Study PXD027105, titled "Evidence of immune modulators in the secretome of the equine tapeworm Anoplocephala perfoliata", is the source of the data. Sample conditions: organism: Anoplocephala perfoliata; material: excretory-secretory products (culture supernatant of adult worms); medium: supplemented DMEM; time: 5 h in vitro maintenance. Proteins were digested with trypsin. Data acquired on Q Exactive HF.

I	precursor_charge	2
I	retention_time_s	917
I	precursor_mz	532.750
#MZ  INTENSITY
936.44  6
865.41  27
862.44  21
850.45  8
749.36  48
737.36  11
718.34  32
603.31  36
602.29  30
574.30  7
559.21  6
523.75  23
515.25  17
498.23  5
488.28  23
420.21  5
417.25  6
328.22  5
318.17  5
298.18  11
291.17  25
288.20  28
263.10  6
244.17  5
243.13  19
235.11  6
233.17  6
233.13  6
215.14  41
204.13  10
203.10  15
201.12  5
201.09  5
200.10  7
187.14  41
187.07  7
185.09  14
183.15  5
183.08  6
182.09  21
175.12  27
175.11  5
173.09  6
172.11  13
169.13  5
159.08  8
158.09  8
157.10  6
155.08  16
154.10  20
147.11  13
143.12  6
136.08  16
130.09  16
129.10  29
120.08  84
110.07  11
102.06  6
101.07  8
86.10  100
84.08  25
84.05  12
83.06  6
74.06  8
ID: QAFDDAELR (high)
Explained intensity: 54%
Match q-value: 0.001
Neutral mass: 1063.485 Da
Order not shown by the fragments: none
Identified fragments:
mz,ion
84.05,immonium E-H2O
86.10,immonium L/I
101.07,a1
102.06,immonium E
120.08,immonium F
158.09,y1-NH3
159.08,int(DA-CO)
172.11,a2
173.09,int(AE-CO)
175.12,y1
182.09,b2-H2O
183.08,b2-NH3
187.07,int(DA)
200.10,b2
201.09,int(AE)
215.14,int(EL-CO)
235.11,int(FD-CO)
243.13,int(EL)
263.10,int(FD)
288.20,y2
417.25,y3
488.28,y4
523.75,prec-H2O(2+)
559.21,b5-H2O
603.31,y5
718.34,y6
865.41,y7
936.44,y8